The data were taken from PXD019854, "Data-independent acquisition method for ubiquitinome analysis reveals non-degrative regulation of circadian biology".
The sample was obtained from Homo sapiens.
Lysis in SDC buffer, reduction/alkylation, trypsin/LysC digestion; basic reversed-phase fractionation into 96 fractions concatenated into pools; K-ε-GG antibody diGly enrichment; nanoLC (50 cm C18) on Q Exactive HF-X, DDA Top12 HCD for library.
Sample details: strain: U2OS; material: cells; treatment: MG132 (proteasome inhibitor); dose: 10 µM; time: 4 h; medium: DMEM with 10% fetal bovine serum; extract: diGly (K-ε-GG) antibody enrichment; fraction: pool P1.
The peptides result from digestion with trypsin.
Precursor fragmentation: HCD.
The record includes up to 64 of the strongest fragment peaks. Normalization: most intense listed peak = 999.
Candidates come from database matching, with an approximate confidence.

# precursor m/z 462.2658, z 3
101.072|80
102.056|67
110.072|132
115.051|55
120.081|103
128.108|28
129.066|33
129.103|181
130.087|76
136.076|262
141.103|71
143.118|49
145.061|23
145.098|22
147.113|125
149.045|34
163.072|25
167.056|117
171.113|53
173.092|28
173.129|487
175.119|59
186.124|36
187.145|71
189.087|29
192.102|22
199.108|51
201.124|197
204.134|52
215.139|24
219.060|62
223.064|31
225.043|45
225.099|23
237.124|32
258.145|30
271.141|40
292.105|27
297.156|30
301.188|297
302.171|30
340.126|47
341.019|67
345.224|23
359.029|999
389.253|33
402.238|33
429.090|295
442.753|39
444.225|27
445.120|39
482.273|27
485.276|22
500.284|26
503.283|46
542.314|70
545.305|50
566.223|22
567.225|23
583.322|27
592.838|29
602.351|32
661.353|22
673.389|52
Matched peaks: 173.129 a2 | 301.188 y3 | 201.124 b2 | 129.103 y1-H2O | 147.113 y1 | 130.087 y1-NH3 | 542.314 y10++ | 673.389 y7 | 204.134 y2 | 503.283 y5 | 186.124 y2-H2O | 402.238 y4 | 602.351 y6 | 302.171 b3 | 592.838 y11++ | 482.273 PAK[GG]A internal | 485.276 y5-H2O
Best match: TVTPAK[GG]AVTTPGK [0.99]
Modified residues: a diglycine remnant of ubiquitin on K6
Theoretical neutral mass: 1383.7722 Da
Matched intensity: 34%
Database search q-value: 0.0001
Source protein: Nucleolin (NCL, P19338)
Species: Homo sapiens
Neutral mass: 1383.776 Da